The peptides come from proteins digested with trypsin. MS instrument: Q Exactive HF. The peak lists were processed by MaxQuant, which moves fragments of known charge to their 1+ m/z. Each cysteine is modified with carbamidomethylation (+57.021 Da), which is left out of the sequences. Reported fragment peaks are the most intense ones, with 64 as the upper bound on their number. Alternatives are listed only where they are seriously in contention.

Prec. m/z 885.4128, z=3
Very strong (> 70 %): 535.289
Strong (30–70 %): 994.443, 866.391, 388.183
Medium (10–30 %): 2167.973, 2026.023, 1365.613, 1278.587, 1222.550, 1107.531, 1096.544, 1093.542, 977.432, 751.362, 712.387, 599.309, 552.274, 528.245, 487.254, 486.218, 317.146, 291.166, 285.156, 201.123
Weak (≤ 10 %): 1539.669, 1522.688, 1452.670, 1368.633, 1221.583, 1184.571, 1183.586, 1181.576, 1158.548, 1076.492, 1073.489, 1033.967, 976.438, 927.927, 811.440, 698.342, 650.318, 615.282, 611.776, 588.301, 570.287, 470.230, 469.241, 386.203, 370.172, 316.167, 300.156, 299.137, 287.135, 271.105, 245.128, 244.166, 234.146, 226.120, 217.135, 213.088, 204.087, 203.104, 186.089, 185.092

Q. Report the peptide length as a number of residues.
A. The peptide is 26 residues long.

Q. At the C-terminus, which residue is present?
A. Lysine, written K.

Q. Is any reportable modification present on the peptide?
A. No, nothing to report.

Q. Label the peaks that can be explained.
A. 185.092 -> b_2-H2O; 186.089 -> int(NA); 201.123 -> int(VT); 203.104 -> b_2; 213.088 -> int(PD); 217.135 -> int(PF-CO); 234.146 -> y_2; 245.128 -> int(PF); 285.156 -> int(NAV); 287.135 -> int(TNA); 291.166 -> y_3; 299.137 -> b_3-H2O; 316.167 -> int(PFA); 317.146 -> b_3; 370.172 -> b_4-H2O; 386.203 -> int(TNAV); 388.183 -> b_4; 469.241 -> b_5-H2O; 470.230 -> b_5-NH3; 487.254 -> b_5; 528.245 -> int(PDPFA); 535.289 -> y_5; 570.287 -> b_6-H2O; 588.301 -> b_6; 650.318 -> y_6; 751.362 -> y_7; 866.391 -> y_8; 927.927 -> y_18++; 976.438 -> y_9-H2O; 977.432 -> y_9-NH3; 994.443 -> y_9; 1033.967 -> y_20++; 1107.531 -> y_10; 1184.571 -> b_12-H2O; 1221.583 -> y_11; 1278.587 -> y_12; 1365.613 -> y_13; 1452.670 -> y_14; 1522.688 -> y_15-NH3; 1539.669 -> y_15; 2167.973 -> y_21

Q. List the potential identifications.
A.
* TTNAVTPDPFASSSGNLQDTDPFGSK: very strong, 99%